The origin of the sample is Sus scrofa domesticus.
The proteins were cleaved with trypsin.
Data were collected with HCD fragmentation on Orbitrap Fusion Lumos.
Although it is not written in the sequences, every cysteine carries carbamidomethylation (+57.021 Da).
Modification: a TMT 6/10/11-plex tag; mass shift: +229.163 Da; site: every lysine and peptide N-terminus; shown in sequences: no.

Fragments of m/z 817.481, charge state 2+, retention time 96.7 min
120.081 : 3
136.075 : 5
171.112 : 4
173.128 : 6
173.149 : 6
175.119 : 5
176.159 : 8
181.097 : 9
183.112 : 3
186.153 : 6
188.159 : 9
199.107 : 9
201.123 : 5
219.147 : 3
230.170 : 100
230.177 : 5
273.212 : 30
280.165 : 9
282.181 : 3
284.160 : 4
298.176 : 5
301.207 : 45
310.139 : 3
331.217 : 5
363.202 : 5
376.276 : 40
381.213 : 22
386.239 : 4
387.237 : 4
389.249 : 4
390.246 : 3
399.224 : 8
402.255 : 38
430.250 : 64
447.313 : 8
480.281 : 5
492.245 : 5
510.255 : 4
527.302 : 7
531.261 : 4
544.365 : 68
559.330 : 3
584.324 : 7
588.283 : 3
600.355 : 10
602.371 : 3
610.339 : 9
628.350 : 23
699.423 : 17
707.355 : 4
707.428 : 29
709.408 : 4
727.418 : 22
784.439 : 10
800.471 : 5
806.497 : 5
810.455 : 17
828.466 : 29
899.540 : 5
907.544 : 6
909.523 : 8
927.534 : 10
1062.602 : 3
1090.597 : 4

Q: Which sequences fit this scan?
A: {"AEPTVTVYPAK": "confident, 99%"}

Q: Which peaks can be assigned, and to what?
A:
y1 376.276
y2 447.313
y3 544.365
y4 707.428
y5 806.497
y6 907.544
b1 301.207
b2 430.250
b3 527.302
b4 628.350
b5 727.418
b6 828.466
b7 927.534
b8 1090.597
b4-18 610.339
b5-18 709.408
b6-18 810.455
b7-18 909.523
a1 273.212
a2 402.255
a4 600.355
a5 699.423
a6 800.471
a7 899.540
a8 1062.602
int PT-28 171.112
int TV-28 173.128
int PT-18 181.097
int TV-18 183.112
int PT 199.107
int TV 201.123
int PTV-18 280.165
int PTV 298.176
int PTVT 399.224
imm Y 136.075
tag ion 230.170